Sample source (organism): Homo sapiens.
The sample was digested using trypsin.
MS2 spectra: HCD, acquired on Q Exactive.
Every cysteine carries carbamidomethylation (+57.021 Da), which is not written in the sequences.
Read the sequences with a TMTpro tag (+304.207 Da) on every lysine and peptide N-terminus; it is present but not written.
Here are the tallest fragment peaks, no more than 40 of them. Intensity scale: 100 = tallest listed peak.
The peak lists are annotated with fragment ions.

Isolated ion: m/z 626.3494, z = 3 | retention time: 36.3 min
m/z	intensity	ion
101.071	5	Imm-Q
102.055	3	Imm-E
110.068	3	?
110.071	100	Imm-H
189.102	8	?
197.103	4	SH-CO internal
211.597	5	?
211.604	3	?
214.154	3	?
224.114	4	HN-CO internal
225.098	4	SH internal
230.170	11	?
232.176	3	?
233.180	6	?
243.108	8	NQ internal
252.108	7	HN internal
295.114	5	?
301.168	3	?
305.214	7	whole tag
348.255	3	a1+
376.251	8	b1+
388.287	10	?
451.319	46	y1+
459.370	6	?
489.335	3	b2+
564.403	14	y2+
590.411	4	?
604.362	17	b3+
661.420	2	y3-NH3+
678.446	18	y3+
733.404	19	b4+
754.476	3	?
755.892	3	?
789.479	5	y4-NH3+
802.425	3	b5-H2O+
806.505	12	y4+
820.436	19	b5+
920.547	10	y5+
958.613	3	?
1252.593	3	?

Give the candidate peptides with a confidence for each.
ALDESHNQNLK
Match confidence: firm

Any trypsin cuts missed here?
Zero.

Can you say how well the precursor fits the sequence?
By calculation the m/z is 626.3506, which means an error of -1.9 ppm.

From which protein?
Serine/threonine-protein kinase 10 (STK10, O94804), residues 901 to 911.

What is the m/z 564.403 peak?
m/z 564.403 corresponds to y2+, i.e. the last 2 residues (LK), charge 1+.